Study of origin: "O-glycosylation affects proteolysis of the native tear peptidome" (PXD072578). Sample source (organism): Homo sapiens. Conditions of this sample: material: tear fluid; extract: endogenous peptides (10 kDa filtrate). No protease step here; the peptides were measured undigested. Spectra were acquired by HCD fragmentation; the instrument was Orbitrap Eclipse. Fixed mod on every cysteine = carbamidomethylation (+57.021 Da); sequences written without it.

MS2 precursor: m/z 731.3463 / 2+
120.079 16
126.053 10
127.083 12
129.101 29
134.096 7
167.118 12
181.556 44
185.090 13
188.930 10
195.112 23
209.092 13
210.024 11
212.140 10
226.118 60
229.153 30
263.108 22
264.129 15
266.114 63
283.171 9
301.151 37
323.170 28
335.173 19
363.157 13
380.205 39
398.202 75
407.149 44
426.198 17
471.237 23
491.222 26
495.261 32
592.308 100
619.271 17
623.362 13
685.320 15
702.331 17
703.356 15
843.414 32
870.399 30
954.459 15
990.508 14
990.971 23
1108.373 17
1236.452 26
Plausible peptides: {"[Gln->pyro-Glu]-QGPPQQGGHPPPPQG": "99%"}
PTMs: cyclisation to pyroglutamate on the N-terminus; Molecular formula: C64H92N20O20; Monoisotopic mass: 1460.6797 Da; Bond coverage: 7 of 14; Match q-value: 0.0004; Source protein: Salivary acidic proline-rich phosphoprotein 1/2 (PRH1, P02810); Position in protein: 92-106; Species: Homo sapiens; Observed mass: 1460.678 Da; Residues whose order the peaks leave open: Q1-P3, P4-Q5, G7-H9, P13-G15
Fragment matches: y6 592.308, y4 398.202, b3 266.114, internal-PQ 226.118, y3 301.151, y5 495.261, y9 843.414, b9 870.399, internal-PPQ 323.170, b5 491.222, internal-PP 195.112, b6 619.271, y10-NH3 954.459, b14-NH3 2+ 685.320, internal-PP-CO 167.118